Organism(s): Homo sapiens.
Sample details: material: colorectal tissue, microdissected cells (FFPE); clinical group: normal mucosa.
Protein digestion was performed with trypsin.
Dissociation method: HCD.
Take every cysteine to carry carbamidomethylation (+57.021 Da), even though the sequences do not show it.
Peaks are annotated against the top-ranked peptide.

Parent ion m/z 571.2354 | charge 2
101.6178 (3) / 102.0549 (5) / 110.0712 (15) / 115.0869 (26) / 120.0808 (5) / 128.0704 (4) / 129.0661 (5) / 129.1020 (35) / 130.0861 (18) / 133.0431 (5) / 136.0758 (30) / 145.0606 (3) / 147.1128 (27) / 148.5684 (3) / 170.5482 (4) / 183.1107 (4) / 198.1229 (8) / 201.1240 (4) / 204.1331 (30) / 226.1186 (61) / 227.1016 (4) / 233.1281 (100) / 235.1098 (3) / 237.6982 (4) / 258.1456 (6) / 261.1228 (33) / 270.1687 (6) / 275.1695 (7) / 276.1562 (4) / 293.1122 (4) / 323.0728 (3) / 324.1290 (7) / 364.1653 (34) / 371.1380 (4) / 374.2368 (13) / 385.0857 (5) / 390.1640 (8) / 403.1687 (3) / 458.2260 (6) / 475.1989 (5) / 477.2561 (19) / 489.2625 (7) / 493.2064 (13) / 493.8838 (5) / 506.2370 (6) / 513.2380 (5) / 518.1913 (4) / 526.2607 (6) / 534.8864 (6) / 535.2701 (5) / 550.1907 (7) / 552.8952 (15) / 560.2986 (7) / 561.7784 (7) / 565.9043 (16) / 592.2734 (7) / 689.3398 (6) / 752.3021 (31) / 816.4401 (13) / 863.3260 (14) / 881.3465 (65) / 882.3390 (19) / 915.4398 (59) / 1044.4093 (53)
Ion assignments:
* 147.1128 = y1
* 204.1331 = y2
* 364.1653 = y3
* 493.2064 = y4
* 592.2734 = y5
* 752.3021 = y6
* 881.3465 = y7
* 1044.4093 = y8
* 261.1228 = b2
* 390.1640 = b3
* 550.1907 = b4
* 129.1020 = y1-H2O
* 130.0861 = y1-NH3
* 475.1989 = y4-H2O
* 863.3260 = y7-H2O
* 233.1281 = a2
* 293.1122 = YE internal
* 518.1913 = ECVE internal
* 102.0549 = imm E
* 133.0431 = imm C(cam)
* 136.0758 = imm Y
Rank 1: PYECVECGK [75%]; or PYECVQ(deam)CGK [10%]
Another sequence also explains some of the peaks.
Measured neutral mass: 1140.456 Da